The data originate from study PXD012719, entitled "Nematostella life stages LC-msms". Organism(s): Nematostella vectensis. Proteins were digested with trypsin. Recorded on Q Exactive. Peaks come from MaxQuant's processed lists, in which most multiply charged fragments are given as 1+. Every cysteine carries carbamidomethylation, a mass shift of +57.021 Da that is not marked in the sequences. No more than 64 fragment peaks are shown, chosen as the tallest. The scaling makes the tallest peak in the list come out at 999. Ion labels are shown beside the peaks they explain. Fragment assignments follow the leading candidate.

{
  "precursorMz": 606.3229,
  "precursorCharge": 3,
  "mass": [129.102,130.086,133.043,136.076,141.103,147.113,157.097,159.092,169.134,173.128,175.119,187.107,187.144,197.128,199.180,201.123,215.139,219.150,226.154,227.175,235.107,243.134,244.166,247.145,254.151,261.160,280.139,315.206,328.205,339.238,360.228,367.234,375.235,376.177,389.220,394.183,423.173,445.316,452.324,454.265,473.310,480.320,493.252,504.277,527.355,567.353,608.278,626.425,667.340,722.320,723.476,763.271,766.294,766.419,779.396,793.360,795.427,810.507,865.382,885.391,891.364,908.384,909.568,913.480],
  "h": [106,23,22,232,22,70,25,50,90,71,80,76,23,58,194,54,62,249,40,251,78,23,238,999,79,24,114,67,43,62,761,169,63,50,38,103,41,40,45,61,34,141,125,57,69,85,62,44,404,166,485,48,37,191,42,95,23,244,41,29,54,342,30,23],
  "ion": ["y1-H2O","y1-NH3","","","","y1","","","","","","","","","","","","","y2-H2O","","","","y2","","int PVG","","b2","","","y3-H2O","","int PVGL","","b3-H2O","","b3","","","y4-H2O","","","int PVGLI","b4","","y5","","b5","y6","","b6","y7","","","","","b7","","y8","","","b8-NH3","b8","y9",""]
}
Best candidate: (+43.01)-VHNVDNADVSPVGLIPK
Probability correct: 85%
PTMs: carbamylation on the N-terminus; Monoisotopic mass: 1815.9479 Da; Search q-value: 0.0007; Protein: phosphoenolpyruvate carboxykinase (GTP) (NEMVEDRAFT_v1g166171, A7S417); Observed mass: 1815.947 Da; Order not shown by the fragments: V1-H2, G13-I15